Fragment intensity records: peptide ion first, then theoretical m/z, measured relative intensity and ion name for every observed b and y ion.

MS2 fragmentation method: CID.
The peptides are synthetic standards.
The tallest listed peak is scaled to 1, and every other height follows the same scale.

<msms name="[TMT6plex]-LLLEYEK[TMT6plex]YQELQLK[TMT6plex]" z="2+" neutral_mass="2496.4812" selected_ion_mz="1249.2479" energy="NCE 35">
<productMz>376.276 456.338 489.360 569.422 617.418 674.418 698.465 730.502 754.466 755.950 818.987 819.979 859.545 861.528 884.500 900.519 941.042 965.040 987.604 990.571 1005.072 1021.582 1061.614 1078.124 1150.667 1347.829 1507.925 1510.892 1636.967 1638.951 1767.993 1800.031 1881.077 1929.073</productMz>
<I>0.27 0.36 0.43 0.37 0.35 0.09 0.66 0.63 0.27 0.04 0.14 0.17 0.37 0.43 0.54 0.60 0.37 0.13 0.49 0.60 1.00 0.28 0.35 0.59 0.77 0.73 0.69 0.47 0.38 0.49 0.63 0.46 0.37 0.22</I>
<assignment>"y1" "b2" "y2" "b3" "y3" "b7++" "b4" "y4" "y8++" "b8++" "y9++" "b9++" "y5" "b5" "b10++" "y10++" "b11++" "y11++" "y6" "b6" "b12++" "y12++" "b13++" "y13++" "y7" "b7" "y8" "b8" "y9" "b9" "b10" "y10" "b11" "y11"</assignment>
</msms>

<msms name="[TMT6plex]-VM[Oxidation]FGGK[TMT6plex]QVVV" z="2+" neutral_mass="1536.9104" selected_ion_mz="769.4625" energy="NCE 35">
<productMz>329.239 611.855 661.389 710.923 737.385 1062.651 1209.686</productMz>
<I>0.01 0.03 0.07 0.12 1.00 0.01 0.01</I>
<assignment>"b1" "b7++" "b8++" "b9++" "b5" "y8" "y9"</assignment>
</msms>

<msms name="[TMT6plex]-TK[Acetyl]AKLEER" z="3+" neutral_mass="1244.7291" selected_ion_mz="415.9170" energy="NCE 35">
<productMz>175.119 217.106 251.165 273.648 286.684 304.162 331.218 337.695 350.731 373.214 407.273 433.204 458.267 471.795 501.323 536.316 546.288 572.361 674.383 700.456 745.420</productMz>
<I>0.32 0.03 0.05 0.15 0.19 0.46 0.14 0.17 0.19 0.13 0.48 0.47 0.13 0.33 0.45 0.21 1.00 0.51 0.16 0.07 0.03</I>
<assignment>"y1" "y3++" "b2++" "y4++" "b3++" "y2" "b1" "y5++" "b4++" "y6++" "b5++" "y3" "y7++" "b6++" "b2" "b7++" "y4" "b3" "y5" "b4" "y6"</assignment>
</msms>

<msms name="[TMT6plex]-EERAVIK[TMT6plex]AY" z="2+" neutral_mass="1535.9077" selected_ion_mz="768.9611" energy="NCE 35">
<productMz>359.213 464.277 488.255 525.337 589.858 610.376 642.906 644.357 678.424 715.394 723.460 814.462 822.529 893.566 927.546 1049.667 1178.709</productMz>
<I>0.09 0.03 0.10 0.28 1.00 0.18 0.67 0.13 0.67 0.04 0.14 0.06 0.08 0.25 0.12 0.10 0.08</I>
<assignment>"b1" "b6++" "b2" "y7++" "y8++" "y3" "b7++" "b3" "b8++" "b4" "y4" "b5" "y5" "y6" "b6" "y7" "y8"</assignment>
</msms>

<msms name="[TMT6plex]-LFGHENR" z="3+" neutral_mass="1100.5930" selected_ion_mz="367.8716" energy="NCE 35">
<productMz>175.119 278.135 289.162 306.646 342.705 343.254 380.180 407.226 418.204 464.248 490.323 547.344 555.263 612.285 684.403 759.353</productMz>
<I>0.08 0.54 0.57 0.11 0.45 0.37 0.05 0.26 1.00 0.15 0.16 0.99 0.07 0.05 0.04 0.02</I>
<assignment>"y1" "y4++" "y2" "y5++" "b4++" "b1" "y6++" "b5++" "y3" "b6++" "b2" "b3" "y4" "y5" "b4" "y6"</assignment>
</msms>

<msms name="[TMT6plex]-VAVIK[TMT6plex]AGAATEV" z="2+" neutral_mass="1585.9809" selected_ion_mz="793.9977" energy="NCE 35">
<productMz>329.239 400.276 490.251 499.344 520.865 544.829 547.272 549.376 584.895 612.428 618.309 620.413 629.882 670.937 735.458 969.686 975.567 1040.723 1088.651 1097.745 1168.782 1187.720 1258.757 1340.867</productMz>
<I>0.05 0.07 0.03 0.09 0.08 0.03 0.03 0.13 0.27 0.05 0.04 0.30 0.09 0.29 1.00 0.05 0.08 0.02 0.07 0.03 0.01 0.04 0.06 0.01</I>
<assignment>"b1" "b2" "y5" "b3" "b6++" "y9++" "y6" "b7++" "b8++" "b4" "y7" "b9++" "y11++" "b10++" "b11++" "b5" "y8" "b6" "y9" "b7" "b8" "y10" "y11" "b10"</assignment>
</msms>

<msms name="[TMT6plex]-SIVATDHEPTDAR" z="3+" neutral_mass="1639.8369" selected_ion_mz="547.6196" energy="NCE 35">
<productMz>175.119 246.156 413.196 430.286 470.710 477.266 521.233 529.355 559.283 600.392 688.326 698.351 701.440 733.870 816.466 825.385 953.525 1082.568</productMz>
<I>0.02 0.55 0.11 0.01 0.02 0.32 0.01 0.04 0.34 0.03 0.08 1.00 0.02 0.03 0.15 0.01 0.01 0.01</I>
<assignment>"y1" "y2" "y7++" "b2" "y8++" "b7++" "y9++" "b3" "y5" "b4" "y6" "b11++" "b5" "b12++" "b6" "y7" "b7" "b8"</assignment>
</msms>